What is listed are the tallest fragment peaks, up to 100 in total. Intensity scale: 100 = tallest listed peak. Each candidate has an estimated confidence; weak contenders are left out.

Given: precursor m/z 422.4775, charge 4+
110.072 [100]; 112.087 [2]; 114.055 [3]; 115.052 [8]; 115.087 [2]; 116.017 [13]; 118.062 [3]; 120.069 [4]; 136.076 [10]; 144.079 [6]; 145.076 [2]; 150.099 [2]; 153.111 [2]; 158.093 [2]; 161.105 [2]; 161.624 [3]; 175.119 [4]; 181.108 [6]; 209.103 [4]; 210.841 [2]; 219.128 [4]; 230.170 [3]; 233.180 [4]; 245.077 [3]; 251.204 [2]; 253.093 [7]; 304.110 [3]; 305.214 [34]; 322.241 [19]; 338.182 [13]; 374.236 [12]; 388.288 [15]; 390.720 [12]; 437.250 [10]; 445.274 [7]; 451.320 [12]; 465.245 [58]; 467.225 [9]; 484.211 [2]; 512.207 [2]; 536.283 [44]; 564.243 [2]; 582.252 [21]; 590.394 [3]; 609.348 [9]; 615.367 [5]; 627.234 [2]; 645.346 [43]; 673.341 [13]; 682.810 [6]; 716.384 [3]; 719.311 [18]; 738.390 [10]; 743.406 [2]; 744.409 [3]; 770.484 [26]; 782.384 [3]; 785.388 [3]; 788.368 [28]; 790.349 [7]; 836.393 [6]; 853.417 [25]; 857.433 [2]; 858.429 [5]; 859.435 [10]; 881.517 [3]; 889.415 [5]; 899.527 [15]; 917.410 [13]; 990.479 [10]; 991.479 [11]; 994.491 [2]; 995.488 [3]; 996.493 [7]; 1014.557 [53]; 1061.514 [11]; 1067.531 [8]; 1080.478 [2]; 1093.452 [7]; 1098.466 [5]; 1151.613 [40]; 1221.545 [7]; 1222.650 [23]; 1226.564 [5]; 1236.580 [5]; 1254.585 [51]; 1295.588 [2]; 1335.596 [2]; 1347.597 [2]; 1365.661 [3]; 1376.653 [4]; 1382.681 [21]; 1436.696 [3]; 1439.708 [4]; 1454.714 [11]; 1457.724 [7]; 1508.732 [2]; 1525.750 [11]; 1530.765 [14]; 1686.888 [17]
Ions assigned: 451.320 is y1 +K(tmtpro), 770.484 is y3 +YR, 899.527 is y4 +E, 1014.557 is y5 +D, 1151.613 is y6 +H, 1222.650 is y7 +A, 465.245 is b1 +(tmtpro)-C(cam), 536.283 is b2 +A, 673.341 is b3 +H, 788.368 is b4 +D, 917.410 is b5 +E, 1080.478 is b6 +Y, 1236.580 is b7 +R, 590.394 is y2-NH3, 881.517 is y4-H2O, 437.250 is a1, 645.346 is a3, 889.415 is a5, 1686.888 is precursor, 181.108 is int. AH-CO, 209.103 is int. AH, 245.077 is int. DE, 253.093 is int. HD, 564.243 is int. DEYR, 110.072 is imm. H, 112.087 is imm. R-NH3, 136.076 is imm. Y, 305.214 is tag ion
Best match: (tmtpro)-C(cam)AHDEYRK(tmtpro)
Posterior probability: 99%
Modified residues: a TMTpro tag on the N-terminus, carbamidomethylation on C1 and a TMTpro tag on K8
Elemental formula: C60[13C]14H117N17[15N]4O21S
Theoretical neutral mass: 1685.8805 Da
Backbone bonds with an ion: 7 of 7
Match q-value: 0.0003

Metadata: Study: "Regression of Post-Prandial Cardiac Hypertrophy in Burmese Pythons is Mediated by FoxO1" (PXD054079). Species sampled: Python bivittatus. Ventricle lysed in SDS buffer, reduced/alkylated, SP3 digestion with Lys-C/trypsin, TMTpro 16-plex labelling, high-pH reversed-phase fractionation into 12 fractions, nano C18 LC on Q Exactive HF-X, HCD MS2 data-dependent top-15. Recorded for this sample: material: heart ventricle tissue; mixed: pooled feeding timepoints (TMT multiplex). Proteins were subjected to digestion with trypsin. The instrument in this experiment was Q Exactive HF-X. These are deconvoluted peaks, so an ion of higher charge, the precursor included, can appear at its 1+ m/z.